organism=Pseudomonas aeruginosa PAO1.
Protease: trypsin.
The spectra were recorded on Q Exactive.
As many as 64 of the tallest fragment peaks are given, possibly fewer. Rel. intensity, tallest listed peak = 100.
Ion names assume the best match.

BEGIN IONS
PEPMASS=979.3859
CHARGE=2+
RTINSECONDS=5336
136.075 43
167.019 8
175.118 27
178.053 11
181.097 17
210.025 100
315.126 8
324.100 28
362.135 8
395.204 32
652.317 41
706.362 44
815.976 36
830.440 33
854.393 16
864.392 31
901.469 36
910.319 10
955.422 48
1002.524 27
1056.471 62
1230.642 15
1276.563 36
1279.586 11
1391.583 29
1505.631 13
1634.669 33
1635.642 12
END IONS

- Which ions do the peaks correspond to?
  136.075 (immonium Y), 175.118 (y1+), 324.100 (b2+), 395.204 (y3+), 652.317 (y5+), 955.422 (y8+), 1056.471 (y9+), 1276.563 (y11+), 1391.583 (y12+), 1505.631 (y13+), 1634.669 (y14+)

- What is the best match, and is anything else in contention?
  #1 YC(+57.02)ENDGYTTSDAWGYR (prob. 99%)

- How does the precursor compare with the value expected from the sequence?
  The theoretical m/z is 979.3865, which gives an error of -0.6 ppm.

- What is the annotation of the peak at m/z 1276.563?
  m/z 1276.563: y11+, the last 11 residues (GYTTSDAWGYR), charge 1+.

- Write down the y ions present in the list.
  y1, y3, y5, y8, y9, y11, y12, y13 and y14.